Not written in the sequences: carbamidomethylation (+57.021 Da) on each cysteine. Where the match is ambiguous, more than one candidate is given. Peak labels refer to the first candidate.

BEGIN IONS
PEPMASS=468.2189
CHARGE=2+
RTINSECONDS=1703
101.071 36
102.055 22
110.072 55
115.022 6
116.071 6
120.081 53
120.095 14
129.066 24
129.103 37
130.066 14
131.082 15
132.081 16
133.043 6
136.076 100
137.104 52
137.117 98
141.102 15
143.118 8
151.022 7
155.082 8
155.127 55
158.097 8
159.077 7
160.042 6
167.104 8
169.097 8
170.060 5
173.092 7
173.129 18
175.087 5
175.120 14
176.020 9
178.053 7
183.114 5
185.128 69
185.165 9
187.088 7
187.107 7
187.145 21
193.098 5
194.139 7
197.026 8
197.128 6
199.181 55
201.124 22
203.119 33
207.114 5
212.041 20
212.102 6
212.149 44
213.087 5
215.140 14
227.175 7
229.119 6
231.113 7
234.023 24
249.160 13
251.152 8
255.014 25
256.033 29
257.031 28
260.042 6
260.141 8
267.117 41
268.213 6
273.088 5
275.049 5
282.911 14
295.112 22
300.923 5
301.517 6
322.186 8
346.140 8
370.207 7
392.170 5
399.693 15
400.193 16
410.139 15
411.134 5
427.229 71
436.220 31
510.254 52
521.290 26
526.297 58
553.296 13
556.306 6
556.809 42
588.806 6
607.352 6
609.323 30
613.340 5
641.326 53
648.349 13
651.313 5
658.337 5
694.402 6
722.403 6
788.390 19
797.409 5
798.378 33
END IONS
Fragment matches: 427.229: y4 | 185.128: y1 | 526.297: y5 | 120.081: F immonium | 641.326: y6 | 267.117: a2 | 101.071: Q immonium | 436.220: precursor-CH4SO^2 | 295.112: b2 | 788.390: y7 | 410.139: b3 | 346.140: b3-CH4SO | 231.113: b2-CH4SO | 370.207: y3
Peptide call: M[Oxidation]FDVGGQR[Label:13C(6)15N(4)] (almost certain)
Monoisotopic mass: 934.4206 Da | Matched intensity: 25% | Backbone bonds with an ion: 6 of 7 | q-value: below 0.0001 | Stretches of unproven order: G6-Q7

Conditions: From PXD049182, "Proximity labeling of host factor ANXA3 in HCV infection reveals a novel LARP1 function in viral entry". Sample details: organism: Homo sapiens; hepatitis C virus; strain: Huh7.5; material: cell lysate streptavidin pull-down; extract: biotinylated proteins, streptavidin enrichment, in-gel trypsin digest. The digest was prepared with trypsin. Spectra from Q Exactive, fragmentation method HCD.